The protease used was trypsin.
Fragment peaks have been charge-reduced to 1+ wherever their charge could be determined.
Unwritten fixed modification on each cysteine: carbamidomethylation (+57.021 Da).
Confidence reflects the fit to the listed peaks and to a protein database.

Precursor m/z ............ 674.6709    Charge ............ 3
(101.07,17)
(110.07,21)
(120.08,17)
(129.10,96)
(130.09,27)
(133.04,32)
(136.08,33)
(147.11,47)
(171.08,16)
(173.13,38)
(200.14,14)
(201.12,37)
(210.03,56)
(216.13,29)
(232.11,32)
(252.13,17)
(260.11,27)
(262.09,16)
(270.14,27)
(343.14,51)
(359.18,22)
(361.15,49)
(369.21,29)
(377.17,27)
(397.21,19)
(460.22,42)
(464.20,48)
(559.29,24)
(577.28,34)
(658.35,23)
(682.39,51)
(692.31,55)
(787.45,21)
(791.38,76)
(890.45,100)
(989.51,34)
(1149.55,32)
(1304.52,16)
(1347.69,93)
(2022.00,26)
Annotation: [(129.10, "y1-H2O"), (147.11, "y1"), (136.08, "imm Y"), (130.09, "y1-NH3"), (2022.00, "precursor"), (110.07, "imm H"), (787.45, "y7"), (101.07, "imm Q")]
Peptide call: KYNLDSEADAQHYGIGIK
Conf.: weak, 60%
Alternative assignments: TVEELRTGQTTNTEDTVK [very weak, 5%]
Another sequence also explains some of the peaks.